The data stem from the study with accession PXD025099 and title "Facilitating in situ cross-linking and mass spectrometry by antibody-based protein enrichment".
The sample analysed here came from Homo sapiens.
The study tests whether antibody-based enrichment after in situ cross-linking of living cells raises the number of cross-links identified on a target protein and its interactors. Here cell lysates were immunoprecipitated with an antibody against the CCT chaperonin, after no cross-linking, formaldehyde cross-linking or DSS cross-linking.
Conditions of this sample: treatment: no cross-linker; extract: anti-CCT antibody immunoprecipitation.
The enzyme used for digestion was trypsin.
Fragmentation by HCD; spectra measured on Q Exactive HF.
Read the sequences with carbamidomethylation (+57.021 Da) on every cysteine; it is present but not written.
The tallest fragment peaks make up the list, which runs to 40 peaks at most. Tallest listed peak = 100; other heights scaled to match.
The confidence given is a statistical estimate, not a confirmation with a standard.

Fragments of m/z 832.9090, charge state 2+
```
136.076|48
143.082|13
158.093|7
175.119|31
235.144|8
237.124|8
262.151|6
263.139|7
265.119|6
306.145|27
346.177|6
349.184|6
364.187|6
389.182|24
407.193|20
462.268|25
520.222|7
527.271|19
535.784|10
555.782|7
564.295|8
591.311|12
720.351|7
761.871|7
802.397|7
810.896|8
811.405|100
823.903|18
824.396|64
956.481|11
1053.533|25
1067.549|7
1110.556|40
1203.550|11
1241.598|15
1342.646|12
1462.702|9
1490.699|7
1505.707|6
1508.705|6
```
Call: [Carbamyl]-VYTMGPPREELSSR, strong
Modified residues: carbamylation on the N-terminus; Elemental formula: C70H113N21O24S; Calculated monoisotopic mass: 1663.7988 Da; Precursor error: +2.8 ppm; Share of listed intensity explained: 77%; Bond coverage: 11 of 13; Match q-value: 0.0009; Observed mass: 1663.803 Da; Residues the ladder does not order: P6-R8
Explained peaks:
175.119	y1
262.151	y2
349.184	y3
462.268	y4
591.311	y5
720.351	y6
535.784	y9^2
564.295	y10^2
761.871	y13^2
143.082	b1
306.145	b2
407.193	b3
1203.550	b10
1490.699	b13
158.093	y1-17
956.481	y8-17
1053.533	y9-17
527.271	y9-17^2
1110.556	y10-17
555.782	y10-17^2
1241.598	y11-17
1342.646	y12-17
1505.707	y13-17
389.182	b3-18
520.222	b4-18
1462.702	a13
823.903	precursor-18^2
824.396	precursor-17^2
237.124	int YT-28
265.119	int YT
136.076	imm Y